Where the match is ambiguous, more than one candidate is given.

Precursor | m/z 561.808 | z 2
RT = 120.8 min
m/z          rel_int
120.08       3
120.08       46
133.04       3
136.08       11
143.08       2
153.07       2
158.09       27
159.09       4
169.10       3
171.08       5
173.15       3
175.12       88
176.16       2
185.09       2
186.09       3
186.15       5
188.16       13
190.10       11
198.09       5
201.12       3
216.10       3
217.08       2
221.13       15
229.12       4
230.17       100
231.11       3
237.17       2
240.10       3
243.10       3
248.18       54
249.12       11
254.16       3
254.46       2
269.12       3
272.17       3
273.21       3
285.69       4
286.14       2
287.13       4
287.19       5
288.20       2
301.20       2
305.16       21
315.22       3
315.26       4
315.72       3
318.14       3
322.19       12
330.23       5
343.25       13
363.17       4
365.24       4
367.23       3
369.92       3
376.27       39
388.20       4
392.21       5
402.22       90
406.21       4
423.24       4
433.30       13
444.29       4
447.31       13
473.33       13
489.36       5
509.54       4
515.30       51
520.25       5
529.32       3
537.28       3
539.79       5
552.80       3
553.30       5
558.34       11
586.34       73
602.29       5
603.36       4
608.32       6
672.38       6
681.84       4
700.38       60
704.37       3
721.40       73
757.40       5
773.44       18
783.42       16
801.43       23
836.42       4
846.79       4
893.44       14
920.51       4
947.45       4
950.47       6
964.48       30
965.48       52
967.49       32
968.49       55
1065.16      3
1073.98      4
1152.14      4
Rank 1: [+229.1629]-GDLANTFR
ID confidence: 0.99
Alternatives: nothing close
Chemical formula: C46[13C]4H80N13[15N]O15 | Cleavages seen: 7 of 7 | From protein: All-trans retinoic acid-induced differentiation factor (ATRAID, Q6UW56) | Protein's organism: Homo sapiens | Precursor neutral mass: 1121.601 Da
Assigned peaks: 120.08 is immonium F, 158.09 is y1-NH3, 175.12 is y1, 186.09 is AN internal, 198.09 is NT-H2O internal, 201.12 is DL-CO internal, 216.10 is NT internal, 221.13 is TF-CO internal, 229.12 is DL internal, 230.17 is tag ion, 231.11 is TF-H2O internal, 249.12 is TF internal, 269.12 is ANT-H2O internal, 287.13 is ANT internal, 287.19 is b1, 305.16 is y2-NH3, 322.19 is y2, 402.22 is b2, 406.21 is y3-NH3, 423.24 is y3, 515.30 is b3, 520.25 is y4-NH3, 537.28 is y4, 552.80 is precursor-H2O 2+, 558.34 is a4, 586.34 is b4, 608.32 is y5, 672.38 is a5, 700.38 is b5, 704.37 is y6-NH3, 721.40 is y6, 773.44 is a6, 783.42 is b6-H2O, 801.43 is b6, 836.42 is y7

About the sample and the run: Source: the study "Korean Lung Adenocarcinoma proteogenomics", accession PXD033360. Origin (species): Homo sapiens. Sample details: material: lung tissue; clinical group: never-smoker lung adenocarcinoma without EGFR or ALK alteration; extract: tryptic peptides, high-pH reversed-phase fraction, global proteome; fraction: 16. Proteolysis: trypsin. Precursors were fragmented using HCD; instrument: Q Exactive.